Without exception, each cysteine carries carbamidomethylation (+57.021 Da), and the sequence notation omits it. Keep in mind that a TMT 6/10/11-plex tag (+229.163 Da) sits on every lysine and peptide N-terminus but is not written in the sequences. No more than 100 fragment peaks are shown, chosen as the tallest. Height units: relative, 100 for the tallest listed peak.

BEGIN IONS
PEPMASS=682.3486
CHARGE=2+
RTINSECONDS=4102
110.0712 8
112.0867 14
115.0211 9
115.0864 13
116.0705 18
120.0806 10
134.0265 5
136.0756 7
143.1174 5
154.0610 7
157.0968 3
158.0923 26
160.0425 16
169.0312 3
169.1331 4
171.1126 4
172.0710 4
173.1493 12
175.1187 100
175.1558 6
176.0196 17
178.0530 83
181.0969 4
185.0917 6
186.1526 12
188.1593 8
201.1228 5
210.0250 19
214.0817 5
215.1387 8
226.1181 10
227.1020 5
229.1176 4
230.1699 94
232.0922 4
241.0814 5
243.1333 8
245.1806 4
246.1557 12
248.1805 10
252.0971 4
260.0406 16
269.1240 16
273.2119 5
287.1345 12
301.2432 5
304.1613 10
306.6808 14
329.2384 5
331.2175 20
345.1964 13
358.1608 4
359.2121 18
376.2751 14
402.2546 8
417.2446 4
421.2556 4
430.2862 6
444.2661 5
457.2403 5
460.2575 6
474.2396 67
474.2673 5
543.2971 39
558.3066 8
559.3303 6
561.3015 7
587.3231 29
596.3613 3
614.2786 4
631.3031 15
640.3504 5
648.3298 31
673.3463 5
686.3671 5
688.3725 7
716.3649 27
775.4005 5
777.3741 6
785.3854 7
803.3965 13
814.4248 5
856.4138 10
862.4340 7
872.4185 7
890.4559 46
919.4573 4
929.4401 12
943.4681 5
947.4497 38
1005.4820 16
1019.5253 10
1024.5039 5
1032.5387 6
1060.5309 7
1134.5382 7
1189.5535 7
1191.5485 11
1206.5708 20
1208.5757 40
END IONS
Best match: EDLESSGLQ(deam)R (prob. 0.99)
Formula: C53[13C]4H95N14[15N]O23
Error: -0.2 ppm
Cleavages seen: 9 of 9
Precursor neutral mass: 1362.683 Da
Order not fixed by the main ion series: none
Peak labels:
R-NH3 immonium 112.0867
GL-CO internal 143.1174
y1-NH3 158.0923
GL internal 171.1126
y1 175.1187
DL-CO internal 201.1228
SSG-H2O internal 214.0817
LE-CO internal 215.1387
DL internal 229.1176
intact tag 230.1699
SSG internal 232.0922
LE internal 243.1333
y2-NH3 287.1345
y2 304.1613
a1 331.2175
DLE internal 358.1608
b1 359.2121
y3 417.2446
y4-NH3 457.2403
b2 474.2396
y4 474.2673
a3 559.3303
y5 561.3015
b3 587.3231
y6-NH3 631.3031
y6 648.3298
p-H2O++ 673.3463
a4 688.3725
b4 716.3649
a5 775.4005
y7 777.3741
b5-H2O 785.3854
b5 803.3965
b6-H2O 872.4185
y8 890.4559
a7 919.4573
b7-H2O 929.4401
b7 947.4497
y9 1005.4820
a8 1032.5387
b8 1060.5309

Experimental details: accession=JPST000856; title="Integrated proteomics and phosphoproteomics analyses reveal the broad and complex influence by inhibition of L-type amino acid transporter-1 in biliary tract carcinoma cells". The material is from Homo sapiens. Cells treated with JPH203 for 1 day; proteins digested, TMT-labelled, phosphopeptides enriched by immobilized metal affinity chromatography (IMAC) or whole proteome analysed; fractionated; LC-MS/MS on Q Exactive with MS2-based TMT quantitation. Sample details: strain: HuCCT1; material: biliary tract cancer cells; extract: whole proteome. Proteolysis: trypsin. Data were collected on Q Exactive.